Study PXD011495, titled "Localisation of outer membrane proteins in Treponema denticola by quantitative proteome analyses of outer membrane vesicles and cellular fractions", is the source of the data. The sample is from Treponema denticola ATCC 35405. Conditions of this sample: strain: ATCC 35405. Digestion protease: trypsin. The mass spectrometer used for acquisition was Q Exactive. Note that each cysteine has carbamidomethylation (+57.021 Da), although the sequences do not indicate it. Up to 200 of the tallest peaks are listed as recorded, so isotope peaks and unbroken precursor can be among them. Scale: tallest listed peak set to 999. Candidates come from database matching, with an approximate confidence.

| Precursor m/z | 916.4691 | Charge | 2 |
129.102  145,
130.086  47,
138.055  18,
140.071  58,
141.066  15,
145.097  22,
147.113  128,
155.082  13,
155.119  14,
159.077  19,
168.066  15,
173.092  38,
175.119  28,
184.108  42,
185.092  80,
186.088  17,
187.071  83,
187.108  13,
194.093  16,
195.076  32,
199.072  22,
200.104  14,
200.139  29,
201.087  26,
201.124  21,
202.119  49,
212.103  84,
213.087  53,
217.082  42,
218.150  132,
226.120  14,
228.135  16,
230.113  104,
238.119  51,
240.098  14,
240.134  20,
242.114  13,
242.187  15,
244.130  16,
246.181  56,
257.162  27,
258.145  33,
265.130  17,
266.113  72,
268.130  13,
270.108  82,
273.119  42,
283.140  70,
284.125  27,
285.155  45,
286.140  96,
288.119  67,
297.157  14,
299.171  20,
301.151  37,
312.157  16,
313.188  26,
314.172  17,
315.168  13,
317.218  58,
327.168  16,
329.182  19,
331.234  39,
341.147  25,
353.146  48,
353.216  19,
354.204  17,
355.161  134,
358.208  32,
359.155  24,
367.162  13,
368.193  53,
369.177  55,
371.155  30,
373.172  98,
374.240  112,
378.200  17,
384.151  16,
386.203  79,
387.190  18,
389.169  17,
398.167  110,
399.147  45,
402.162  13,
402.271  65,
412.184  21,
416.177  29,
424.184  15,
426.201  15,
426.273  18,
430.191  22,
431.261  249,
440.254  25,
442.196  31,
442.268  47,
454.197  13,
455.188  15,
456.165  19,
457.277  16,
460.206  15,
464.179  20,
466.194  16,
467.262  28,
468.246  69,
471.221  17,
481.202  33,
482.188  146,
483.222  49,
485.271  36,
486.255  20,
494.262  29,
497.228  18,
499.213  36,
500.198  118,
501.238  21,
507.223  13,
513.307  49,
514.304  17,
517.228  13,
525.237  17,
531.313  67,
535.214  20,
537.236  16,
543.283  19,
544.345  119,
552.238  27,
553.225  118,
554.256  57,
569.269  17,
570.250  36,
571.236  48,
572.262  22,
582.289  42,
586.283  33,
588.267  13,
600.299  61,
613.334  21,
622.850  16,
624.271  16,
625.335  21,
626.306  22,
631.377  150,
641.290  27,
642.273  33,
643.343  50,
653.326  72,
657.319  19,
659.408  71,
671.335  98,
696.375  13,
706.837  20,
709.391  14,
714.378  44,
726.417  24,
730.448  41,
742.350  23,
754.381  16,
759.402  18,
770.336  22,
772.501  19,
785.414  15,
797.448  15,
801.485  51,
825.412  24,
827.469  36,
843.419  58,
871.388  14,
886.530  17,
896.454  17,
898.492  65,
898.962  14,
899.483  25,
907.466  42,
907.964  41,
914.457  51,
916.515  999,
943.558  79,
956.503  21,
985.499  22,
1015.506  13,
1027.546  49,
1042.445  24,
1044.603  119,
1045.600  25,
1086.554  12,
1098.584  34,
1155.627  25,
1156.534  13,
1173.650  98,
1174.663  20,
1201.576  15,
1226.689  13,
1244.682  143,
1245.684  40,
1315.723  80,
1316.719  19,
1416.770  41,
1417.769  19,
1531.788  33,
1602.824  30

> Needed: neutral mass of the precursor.
Mass (neutral) 1830.924 Da, computed as (m/z − 1.00728) × 2.

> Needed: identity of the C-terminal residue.
Residue: lysine (K).

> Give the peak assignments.
y1 +K 147.113; y2 +A 218.150; y3 +I 331.234; y4 +A 402.271; y5 +E 531.313; y6 +K 659.408; y8 +NL 886.530; y9 +G 943.558; y10 +T 1044.603; y11 +E 1173.650; y12 +A 1244.682; y12 2+ 622.850; y13 +A 1315.723; y14 +T 1416.770; y15 +D 1531.788; y16 +A 1602.824; b2 +QT 230.113; b3 +A 301.151; b4 +D 416.177; b5 +T 517.228; b6 +A 588.267; b17 2+ 843.419; y1-H2O 129.102; y1-NH3 130.086; y2-H2O 200.139; y2-NH3 201.124; y5-H2O 513.307; y11-H2O 1155.627; b2-H2O 212.103; b2-NH3 213.087; b3-H2O 283.140; b3-NH3 284.125; b4-H2O 398.167; b4-NH3 399.147; b5-H2O 499.213; b5-NH3 500.198; b6-H2O 570.250; b6-NH3 571.236; b7-H2O 641.290; b7-NH3 642.273; b8-H2O 770.336; b11-H2O 1042.445; b14-H2O 2+ 706.837; b15-H2O 2+ 742.350; a2 202.119; p-H2O 2+ 907.466; TAA-H2O internal 226.120; TAA internal 244.130; TAD-H2O internal 270.108; TGN internal 273.119; GNL internal 285.155; TAD internal 288.119; EAI internal 314.172; KEA internal 329.182; ADTA internal 359.155; TAAE internal 373.172; TGNL internal 386.203; TADT internal 389.169; ETGN internal 402.162; LKEA internal 442.268; NLKE internal 485.271; p-H2O 2+ 13C 907.964; y10 13C 1045.600; y11 13C 1174.663; y12 13C 1245.684; y13 13C 1316.719; y14 13C 1417.769

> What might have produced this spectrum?
QTADTAAETGNLKEAIAK
Confidence: good, 90%
Runners-up: none in contention